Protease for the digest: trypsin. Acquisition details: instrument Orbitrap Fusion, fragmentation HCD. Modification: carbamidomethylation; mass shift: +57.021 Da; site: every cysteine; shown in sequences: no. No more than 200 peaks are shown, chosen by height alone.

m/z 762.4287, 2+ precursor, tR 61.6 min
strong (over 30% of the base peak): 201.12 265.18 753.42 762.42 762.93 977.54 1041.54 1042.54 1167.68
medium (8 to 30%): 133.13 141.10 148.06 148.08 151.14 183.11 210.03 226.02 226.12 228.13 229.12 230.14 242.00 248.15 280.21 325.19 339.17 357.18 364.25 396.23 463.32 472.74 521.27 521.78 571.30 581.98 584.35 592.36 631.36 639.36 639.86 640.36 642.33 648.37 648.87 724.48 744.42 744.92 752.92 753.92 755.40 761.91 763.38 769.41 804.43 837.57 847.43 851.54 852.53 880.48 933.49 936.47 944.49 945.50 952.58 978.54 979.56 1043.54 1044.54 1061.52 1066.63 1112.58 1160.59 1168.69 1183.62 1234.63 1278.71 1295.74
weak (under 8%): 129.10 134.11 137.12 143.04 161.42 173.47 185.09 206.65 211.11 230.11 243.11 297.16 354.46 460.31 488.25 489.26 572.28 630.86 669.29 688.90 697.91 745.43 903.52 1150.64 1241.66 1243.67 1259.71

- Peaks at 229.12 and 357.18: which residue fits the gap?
  The distance between the peaks is 128.06, which fits the residue mass of glutamine (Q), 128.06.

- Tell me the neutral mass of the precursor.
  1522.843 Da, where the mass equals 2 times (m/z − 1.00728).

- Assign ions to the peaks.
  151.14,y1+
265.18,y2+
364.25,y3+
463.32,y4+
592.36,y5+
724.48,y6+
837.57,y7+
952.58,y8+
1066.63,y9+
1167.68,y10+
584.35,y10++
1295.74,y11+
648.37,y11++
697.91,y12++
229.12,b2+
357.18,b3+
572.28,b5+
1061.52,b9+
1160.59,b10+
133.13,y1-H2O+
134.11,y1-NH3+
248.15,y2-NH3+
1150.64,y10-NH3+
1278.71,y11-NH3+
639.36,y11-H2O++
639.86,y11-NH3++
688.90,y12-H2O++
211.11,b2-H2O+
339.17,b3-H2O+
669.29,b6-H2O+
1241.66,b11-H2O+
201.12,a2+
753.42,precursor-H2O++
228.13,int(VQ)
230.11,int(QT)
640.36,y11-NH3++ isotope
648.87,y11++ isotope
753.92,precursor-H2O++ isotope

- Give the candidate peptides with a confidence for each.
  EVQTNDLK(+4)EVVNK(+4) [firm]